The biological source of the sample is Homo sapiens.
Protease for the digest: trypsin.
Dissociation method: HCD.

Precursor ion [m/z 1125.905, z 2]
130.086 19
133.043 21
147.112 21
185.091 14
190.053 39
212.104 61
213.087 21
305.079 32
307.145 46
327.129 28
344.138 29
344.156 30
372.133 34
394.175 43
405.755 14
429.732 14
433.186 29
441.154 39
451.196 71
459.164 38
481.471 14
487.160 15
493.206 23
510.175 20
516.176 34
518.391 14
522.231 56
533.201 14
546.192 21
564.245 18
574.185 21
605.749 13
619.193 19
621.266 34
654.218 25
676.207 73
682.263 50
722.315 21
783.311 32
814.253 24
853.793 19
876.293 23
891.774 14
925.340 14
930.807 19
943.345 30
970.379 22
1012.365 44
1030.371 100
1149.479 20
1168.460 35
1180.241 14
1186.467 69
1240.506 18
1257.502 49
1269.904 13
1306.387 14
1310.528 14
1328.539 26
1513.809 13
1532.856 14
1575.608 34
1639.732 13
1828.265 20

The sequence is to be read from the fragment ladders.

Precursor m/z 1125.905, charge 2+, neutral mass 2249.795 Da.

For the y series, read from the C-terminus and start from water plus a proton (19.018):
y1 147.112: +128.094 = K
y2 307.145: +160.033 = C(+57.02)
y3 394.175: +87.030 = S
y4 451.196: +57.021 = G
y5 522.231: +71.035 = A
y6 682.263: +160.032 = C(+57.02)
y7 783.311: +101.048 = T
y8 943.345: +160.034 = C(+57.02)
y9 1030.371: +87.026 = S
y? 1186.467: +156.096 = a gap (could be R, or G + V, in either order)
y? 1257.502: +71.035 = A
y? 1328.539: +71.037 = A
y? 1575.608: +247.069 = a gap (could be C(+57.02) + S, in either order)
Remainder from the last y ion to MH+: 675.19 = residues not identified by this step

b-ion ladder, read starting at the N-terminus, from a single proton (1.007):
b1 190.053: +189.046 = M(+15.99) with the terminal +42.01
b2 305.079: +115.026 = D
b4 516.176: +211.097 = a gap (could be N + P, in either order)
b5 676.207: +160.031 = C(+57.02)

So far the sequence reads [Acetyl]-M[Oxidation]D(211.097 Da)C[Carbamidomethyl](247.069 Da)AA(156.096 Da)SC[Carbamidomethyl]TC[Carbamidomethyl]AGSC[Carbamidomethyl]K, with masses in place of the unread parts.

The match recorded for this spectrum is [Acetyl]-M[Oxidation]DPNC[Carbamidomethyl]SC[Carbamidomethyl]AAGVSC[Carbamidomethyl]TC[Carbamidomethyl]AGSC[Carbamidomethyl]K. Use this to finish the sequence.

- PN: calculated 211.096, observed 211.097
- SC[Carbamidomethyl]: calculated 247.063, observed 247.069
- GV: calculated 156.090, observed 156.096
Total: 2249.794 Da calculated, 2249.795 Da from the precursor.

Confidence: 0.99
What each peak is: [(147.112, "y1"), (307.145, "y2"), (394.175, "y3"), (451.196, "y4"), (522.231, "y5"), (682.263, "y6"), (783.311, "y7"), (943.345, "y8"), (1030.371, "y9"), (1186.467, "y11"), (1257.502, "y12"), (1328.539, "y13"), (1575.608, "y15"), (925.340, "y17(2+)"), (190.053, "b1"), (305.079, "b2"), (516.176, "b4"), (676.207, "b5"), (130.086, "y1-NH3"), (433.186, "y4-H2O"), (1012.365, "y9-H2O"), (1168.460, "y11-H2O"), (1310.528, "y13-H2O"), (185.091, "DP-CO internal"), (212.104, "PN internal"), (213.087, "DP internal"), (327.129, "DPN internal"), (372.133, "PNC[Carbamidomethyl] internal"), (459.164, "PNC[Carbamidomethyl]S internal"), (487.160, "DPNC[Carbamidomethyl] internal"), (619.193, "PNC[Carbamidomethyl]SC[Carbamidomethyl] internal"), (133.043, "C(cam) immonium")]